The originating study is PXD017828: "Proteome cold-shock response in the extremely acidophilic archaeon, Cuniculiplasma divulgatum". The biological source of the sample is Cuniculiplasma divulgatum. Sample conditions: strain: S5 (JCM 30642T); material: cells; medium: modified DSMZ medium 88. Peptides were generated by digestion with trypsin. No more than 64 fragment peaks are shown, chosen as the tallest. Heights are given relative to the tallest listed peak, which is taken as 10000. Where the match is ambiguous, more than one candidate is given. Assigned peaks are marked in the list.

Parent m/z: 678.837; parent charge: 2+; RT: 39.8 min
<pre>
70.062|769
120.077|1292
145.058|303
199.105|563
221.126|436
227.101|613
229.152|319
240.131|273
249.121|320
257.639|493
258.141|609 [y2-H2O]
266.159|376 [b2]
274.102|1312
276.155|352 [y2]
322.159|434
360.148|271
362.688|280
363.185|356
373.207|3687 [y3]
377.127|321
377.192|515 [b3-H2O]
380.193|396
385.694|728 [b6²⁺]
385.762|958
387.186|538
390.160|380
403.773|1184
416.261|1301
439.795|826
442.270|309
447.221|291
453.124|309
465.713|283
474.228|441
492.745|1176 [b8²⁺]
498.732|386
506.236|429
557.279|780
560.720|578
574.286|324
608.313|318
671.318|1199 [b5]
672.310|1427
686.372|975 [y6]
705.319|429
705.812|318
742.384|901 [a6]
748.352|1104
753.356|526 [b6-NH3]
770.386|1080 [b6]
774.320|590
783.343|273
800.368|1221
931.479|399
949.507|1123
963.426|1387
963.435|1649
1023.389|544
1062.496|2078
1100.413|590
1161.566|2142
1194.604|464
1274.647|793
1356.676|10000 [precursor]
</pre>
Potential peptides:
1. HKEFEVVDPEK	0.90
PTMs: none; Calculated monoisotopic mass: 1355.6721 Da; Matched intensity: 39%; Bonds covered: 5 of 10; Residues the ladder does not order: H1-K2, E3-E5, V7-D8, E10-K11